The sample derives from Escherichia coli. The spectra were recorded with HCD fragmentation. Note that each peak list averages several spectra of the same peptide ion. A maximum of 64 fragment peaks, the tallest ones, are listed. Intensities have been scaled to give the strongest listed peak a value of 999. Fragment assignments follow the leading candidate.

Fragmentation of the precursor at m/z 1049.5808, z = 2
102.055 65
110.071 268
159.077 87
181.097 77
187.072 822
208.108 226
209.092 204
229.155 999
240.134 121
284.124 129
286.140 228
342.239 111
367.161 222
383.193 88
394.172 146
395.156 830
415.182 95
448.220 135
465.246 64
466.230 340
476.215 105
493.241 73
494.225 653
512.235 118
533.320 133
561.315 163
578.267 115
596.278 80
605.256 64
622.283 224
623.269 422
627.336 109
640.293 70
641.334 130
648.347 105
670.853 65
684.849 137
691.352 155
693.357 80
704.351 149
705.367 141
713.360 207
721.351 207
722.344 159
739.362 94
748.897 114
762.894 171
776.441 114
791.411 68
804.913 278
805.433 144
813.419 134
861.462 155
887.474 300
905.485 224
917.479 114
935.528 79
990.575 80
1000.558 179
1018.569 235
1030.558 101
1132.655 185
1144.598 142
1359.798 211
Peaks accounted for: 229.155 = y2 | 395.156 = b4-NH3 | 187.072 = GE internal | 494.225 = b5-NH3 | 623.269 = b6-NH3 | 110.071 = imm H | 286.140 = GEV internal | 208.108 = b2-H2O | 622.283 = b6-H2O | 1359.798 = y14 | 721.351 = b7-H2O | 713.360 = b15-H2O^2 | 209.092 = b2-NH3 | 762.894 = b16-H2O^2 | 561.315 = PVIGGH internal | 722.344 = b7-H2O M+1 | 394.172 = b4-H2O | 1144.598 = b12-H2O | 684.849 = b14-H2O^2 | 813.419 = b17-H2O^2 | 641.334 = b13-H2O^2 | 284.124 = PGE internal | 512.235 = PGEVE internal | 917.479 = b9-H2O | 342.239 = y3 | 1030.558 = b10-H2O | 415.182 = GEVE internal | 739.362 = b7 | 383.193 = PGEV internal | 159.077 = GE-CO internal | 493.241 = b5-H2O | 640.293 = b6 | 102.055 = imm E
ID: QPGEVEVPVIGGHSGVTILPL (90%)
Intensity explained: 64%
Source protein: Malate dehydrogenase (mdh, P61889)
Residues the ladder does not order: Q1-E6, P8-I18, P20-L21